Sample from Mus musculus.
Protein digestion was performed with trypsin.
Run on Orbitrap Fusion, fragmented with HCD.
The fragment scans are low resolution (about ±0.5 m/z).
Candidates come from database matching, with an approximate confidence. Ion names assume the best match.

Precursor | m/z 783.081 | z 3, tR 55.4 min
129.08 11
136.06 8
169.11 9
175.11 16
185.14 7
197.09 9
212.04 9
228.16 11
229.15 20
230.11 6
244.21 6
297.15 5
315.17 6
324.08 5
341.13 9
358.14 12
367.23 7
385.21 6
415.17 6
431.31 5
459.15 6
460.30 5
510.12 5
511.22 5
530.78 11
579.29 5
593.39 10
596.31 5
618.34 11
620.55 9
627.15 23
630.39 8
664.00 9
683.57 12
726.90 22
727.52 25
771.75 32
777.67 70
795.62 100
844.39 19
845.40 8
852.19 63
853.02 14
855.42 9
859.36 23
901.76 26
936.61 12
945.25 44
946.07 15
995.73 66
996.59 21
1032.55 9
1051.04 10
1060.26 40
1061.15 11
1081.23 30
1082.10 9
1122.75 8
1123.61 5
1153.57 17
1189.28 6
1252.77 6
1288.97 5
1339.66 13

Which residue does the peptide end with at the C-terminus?
Arginine, R.

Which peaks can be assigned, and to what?
175.11 = y1+ | 596.31 = y5+ | 1252.77 = y11+ | 683.57 = y12++ | 726.90 = y13++ | 795.62 = y14++ | 530.78 = y14+++ | 852.19 = y15++ | 901.76 = y16++ | 945.25 = y17++ | 630.39 = y17+++ | 995.73 = y18++ | 1060.26 = y19++ | 229.15 = b2+ | 358.14 = b3+ | 459.15 = b4+ | 1339.66 = b12+ | 579.29 = y5-NH3+ | 1051.04 = y19-H2O++ | 212.04 = b2-NH3+ | 341.13 = b3-NH3+ | 627.15 = y11++ or b6-H2O+

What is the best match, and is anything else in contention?
NNETSVIHSLPFGELLAGHRR
Confidence: almost certain